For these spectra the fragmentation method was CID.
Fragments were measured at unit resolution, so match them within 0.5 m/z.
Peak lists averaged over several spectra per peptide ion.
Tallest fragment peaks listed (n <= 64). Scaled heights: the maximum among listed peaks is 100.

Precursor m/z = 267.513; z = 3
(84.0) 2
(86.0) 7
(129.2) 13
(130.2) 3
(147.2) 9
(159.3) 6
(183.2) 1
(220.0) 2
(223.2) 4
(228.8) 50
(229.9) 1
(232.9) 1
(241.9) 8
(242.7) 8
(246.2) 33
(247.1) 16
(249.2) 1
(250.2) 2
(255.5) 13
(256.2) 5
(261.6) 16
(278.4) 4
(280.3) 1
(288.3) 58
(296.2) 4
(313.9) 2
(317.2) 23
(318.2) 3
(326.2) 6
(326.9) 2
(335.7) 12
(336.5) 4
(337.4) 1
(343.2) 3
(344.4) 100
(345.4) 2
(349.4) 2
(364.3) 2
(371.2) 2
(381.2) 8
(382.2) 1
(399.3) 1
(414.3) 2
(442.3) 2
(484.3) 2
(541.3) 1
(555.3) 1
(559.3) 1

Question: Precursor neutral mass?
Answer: 799.517 Da [(m/z − 1.00728) × 3].

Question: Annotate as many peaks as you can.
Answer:
- 129.2: y1-H2O
- 147.2: y1
- 159.3: y3++
- 246.2: y2
- 261.6: prec-H2O+++
- 278.4: b5++
- 317.2: y3
- 335.7: y6-NH3++ or y6-H2O++
- 343.2: a3
- 344.4: y6++
- 371.2: b3

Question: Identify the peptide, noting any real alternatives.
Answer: IKELAVK
ID confidence: 99%

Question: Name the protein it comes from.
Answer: Dihydrolipoyllysine-residue succinyltransferase component of 2-oxoglutarate dehydrogenase complex (sucB, P0AFG6), residues 299 to 305.

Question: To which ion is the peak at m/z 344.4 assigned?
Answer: The peak at m/z 344.4 is assigned to y6++, which represents the last 6 residues (KELAVK), charge 2+.